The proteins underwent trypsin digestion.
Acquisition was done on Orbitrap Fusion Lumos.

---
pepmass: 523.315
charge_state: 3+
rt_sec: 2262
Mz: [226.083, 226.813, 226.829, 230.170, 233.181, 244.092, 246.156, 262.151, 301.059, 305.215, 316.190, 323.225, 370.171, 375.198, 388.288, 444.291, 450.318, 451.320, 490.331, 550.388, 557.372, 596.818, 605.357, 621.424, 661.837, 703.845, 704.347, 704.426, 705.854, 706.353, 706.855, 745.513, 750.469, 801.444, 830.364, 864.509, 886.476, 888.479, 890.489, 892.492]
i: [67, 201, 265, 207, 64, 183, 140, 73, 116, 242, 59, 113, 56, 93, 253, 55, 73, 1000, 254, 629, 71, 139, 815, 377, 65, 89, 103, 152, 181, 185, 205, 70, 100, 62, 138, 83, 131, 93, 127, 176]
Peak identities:
226.08: NE-H2O internal
244.09: NE internal
305.22: intact tag
451.32: y1
490.33: b2
550.39: y2
605.36: b3
621.42: y3
704.43: b4
750.47: y4
801.44: b5-NH3
864.51: y5
Best hit: GK(+304.21)DVNEAVK(+304.21)
Estimated confidence: 0.99
PTMs: a TMTpro tag on K2 and a TMTpro tag on K9
Formula: C56[13C]14H120N14[15N]4O21
Monoisotopic mass: 1566.9227 Da
Backbone bonds with an ion: 7 of 8
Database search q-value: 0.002
Protein match: Large ribosomal subunit protein uL22 (rplV, Q6MJ19)
Protein's organism: Bdellovibrio bacteriovorus
Stretches of unproven order: G1-K2